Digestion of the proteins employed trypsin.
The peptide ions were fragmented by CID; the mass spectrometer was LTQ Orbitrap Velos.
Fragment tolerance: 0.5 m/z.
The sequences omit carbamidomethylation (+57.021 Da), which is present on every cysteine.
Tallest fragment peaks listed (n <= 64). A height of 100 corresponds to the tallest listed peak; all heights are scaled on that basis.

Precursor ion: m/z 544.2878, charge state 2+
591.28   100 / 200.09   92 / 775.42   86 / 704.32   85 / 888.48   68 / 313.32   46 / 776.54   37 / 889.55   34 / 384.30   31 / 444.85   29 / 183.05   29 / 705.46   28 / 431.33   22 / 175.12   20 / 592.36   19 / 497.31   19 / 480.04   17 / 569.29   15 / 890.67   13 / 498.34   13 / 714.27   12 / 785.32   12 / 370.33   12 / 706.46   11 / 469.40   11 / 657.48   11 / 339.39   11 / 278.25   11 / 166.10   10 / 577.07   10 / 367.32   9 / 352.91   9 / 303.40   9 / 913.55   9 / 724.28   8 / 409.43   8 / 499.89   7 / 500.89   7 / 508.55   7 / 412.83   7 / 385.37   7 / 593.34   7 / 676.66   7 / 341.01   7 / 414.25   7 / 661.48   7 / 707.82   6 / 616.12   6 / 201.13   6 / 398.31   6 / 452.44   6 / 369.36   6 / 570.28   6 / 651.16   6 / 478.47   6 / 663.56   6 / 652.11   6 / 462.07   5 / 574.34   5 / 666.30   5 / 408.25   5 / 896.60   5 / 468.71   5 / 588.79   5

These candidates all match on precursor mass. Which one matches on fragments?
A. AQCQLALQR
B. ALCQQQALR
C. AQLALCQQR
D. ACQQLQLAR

Answer: C
Matched b and y fragment ions: 8 for A, 4 for B, 17 for C and 3 for D.

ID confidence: 99%
Matched peaks:
* 175.12 = y1
* 183.05 = b2-17
* 200.09 = b2
* 313.32 = b3
* 352.91 = y5^2+
* 384.30 = b4
* 385.37 = b4 iso1
* 414.25 = y3-17
* 431.33 = y3
* 444.85 = y7^2+
* 497.31 = b5
* 574.34 = y4-17
* 591.28 = y4
* 592.36 = y4 iso1
* 657.48 = b6
* 704.32 = y5
* 705.46 = y5 iso1
* 775.42 = y6
* 776.54 = y6 iso1
* 785.32 = b7
* 888.48 = y7
* 889.55 = y7 iso1
* 913.55 = b8